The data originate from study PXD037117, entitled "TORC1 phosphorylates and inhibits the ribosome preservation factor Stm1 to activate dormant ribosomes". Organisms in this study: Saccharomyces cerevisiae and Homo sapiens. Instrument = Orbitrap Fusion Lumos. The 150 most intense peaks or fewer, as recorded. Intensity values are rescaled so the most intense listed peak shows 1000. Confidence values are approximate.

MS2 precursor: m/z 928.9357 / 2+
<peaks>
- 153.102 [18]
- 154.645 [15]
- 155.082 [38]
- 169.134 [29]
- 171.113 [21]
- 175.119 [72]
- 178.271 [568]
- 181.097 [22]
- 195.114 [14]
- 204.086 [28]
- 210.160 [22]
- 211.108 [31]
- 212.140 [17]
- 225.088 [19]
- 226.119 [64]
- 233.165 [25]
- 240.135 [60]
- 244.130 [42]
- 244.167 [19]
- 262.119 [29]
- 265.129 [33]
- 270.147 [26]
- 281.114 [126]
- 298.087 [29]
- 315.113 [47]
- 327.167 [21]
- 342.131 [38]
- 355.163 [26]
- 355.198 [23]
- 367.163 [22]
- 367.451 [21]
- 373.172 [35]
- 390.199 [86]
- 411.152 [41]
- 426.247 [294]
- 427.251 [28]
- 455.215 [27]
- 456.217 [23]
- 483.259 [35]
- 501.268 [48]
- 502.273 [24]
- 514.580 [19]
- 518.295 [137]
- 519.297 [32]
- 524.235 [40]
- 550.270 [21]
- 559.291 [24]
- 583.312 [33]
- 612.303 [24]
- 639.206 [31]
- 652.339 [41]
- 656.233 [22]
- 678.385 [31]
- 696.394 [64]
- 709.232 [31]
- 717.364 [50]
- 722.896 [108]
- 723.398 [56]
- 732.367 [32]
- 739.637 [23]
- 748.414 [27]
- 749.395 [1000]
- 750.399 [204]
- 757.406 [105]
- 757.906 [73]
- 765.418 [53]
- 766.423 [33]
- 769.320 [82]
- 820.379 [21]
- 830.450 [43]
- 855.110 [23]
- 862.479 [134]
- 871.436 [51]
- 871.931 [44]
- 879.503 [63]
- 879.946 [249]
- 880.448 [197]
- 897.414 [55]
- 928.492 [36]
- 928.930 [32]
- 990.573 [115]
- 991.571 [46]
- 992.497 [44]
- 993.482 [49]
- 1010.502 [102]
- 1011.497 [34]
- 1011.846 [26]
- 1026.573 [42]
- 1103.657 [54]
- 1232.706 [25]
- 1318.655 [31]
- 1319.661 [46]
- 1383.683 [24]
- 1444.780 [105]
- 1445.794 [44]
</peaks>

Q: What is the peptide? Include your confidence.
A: NMS[Phospho]PDEIKIPPEPPGR (prob. 0.99)

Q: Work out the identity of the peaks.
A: 749.395 -> y7, 426.247 -> y4, 879.946 -> precursor-H3PO4++, 750.399 -> y7 isotope, 880.448 -> precursor-H3PO4++ isotope, 862.479 -> y8, 990.573 -> y9, 722.896 -> y13++, 757.406 -> y14-H3PO4++, 1444.780 -> y13, 1010.502 -> b9-H3PO4, 769.320 -> b7-H3PO4, 757.906 -> y14-H3PO4++ isotope, 175.119 -> y1, 696.394 -> int(PDEIKI), 723.398 -> y13++ isotope, 897.414 -> b8-H3PO4, 1103.657 -> y10, 315.113 -> b3-H3PO4, 991.571 -> y9 isotope, 1445.794 -> y13 isotope, 652.339 -> y6, 155.082 -> int(PG), 342.131 -> int(PDE), 1011.497 -> b9-H3PO4 isotope, 583.312 -> int(PDEIK), 732.367 -> y7-NH3, 928.930 -> precursor++, 427.251 -> y4 isotope, 455.215 -> int(PDEI), 1232.706 -> y11, 656.233 -> b6-H3PO4, 195.114 -> int(PP)

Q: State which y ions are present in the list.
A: y1, y4, y6, y7, y8, y9, y10, y11 and y13.